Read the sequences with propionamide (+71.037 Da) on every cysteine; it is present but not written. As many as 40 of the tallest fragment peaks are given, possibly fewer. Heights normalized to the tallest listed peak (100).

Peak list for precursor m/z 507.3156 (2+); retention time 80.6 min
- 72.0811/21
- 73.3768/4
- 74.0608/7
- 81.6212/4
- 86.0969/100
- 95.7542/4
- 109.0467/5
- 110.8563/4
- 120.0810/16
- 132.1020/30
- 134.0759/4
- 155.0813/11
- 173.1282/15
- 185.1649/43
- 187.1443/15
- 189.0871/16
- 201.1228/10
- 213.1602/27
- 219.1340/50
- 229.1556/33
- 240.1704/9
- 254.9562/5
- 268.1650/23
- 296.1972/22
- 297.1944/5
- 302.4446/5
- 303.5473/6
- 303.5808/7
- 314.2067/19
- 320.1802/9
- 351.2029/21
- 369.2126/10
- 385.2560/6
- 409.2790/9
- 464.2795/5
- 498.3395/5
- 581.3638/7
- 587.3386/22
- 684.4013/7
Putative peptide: LVTLPGITSL
Estimated probability: 0.99
Other contenders: n/a
PTMs: none
Molecular formula: C47H84N10O14
Calculated monoisotopic mass: 1012.6168 Da
Mass error: -0.2 ppm
Bonds covered: 7 of 9
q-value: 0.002
Protein: L-serine deaminase (SDSL, A5PKH5)
Residues: 216-225
Protein's organism: Bos taurus
Precursor neutral mass: 1012.617 Da
Termini: one end was not made by the enzyme
Order not shown by the fragments: L1-V2, P5-G6
Matched peaks:
  132.1020 y1
  219.1340 y2
  320.1802 y3
  587.3386 y6
  213.1602 b2
  314.2067 b3
  581.3638 b6
  201.1228 y2-H2O
  296.1972 b3-H2O
  409.2790 b4-H2O
  185.1649 a2
  155.0813 internal PG
  189.0871 internal TS
  268.1650 internal LPG
  369.2126 internal TLPG
  72.0811 V immonium
  74.0608 T immonium
  86.0969 L/I immonium

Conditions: Sample organism: Bos taurus. Sample conditions: strain: German Holstein; material: kidney cortex and medulla; medium: total mixed ration, 15% crude protein. The protease here was trypsin. Run on Q Exactive HF.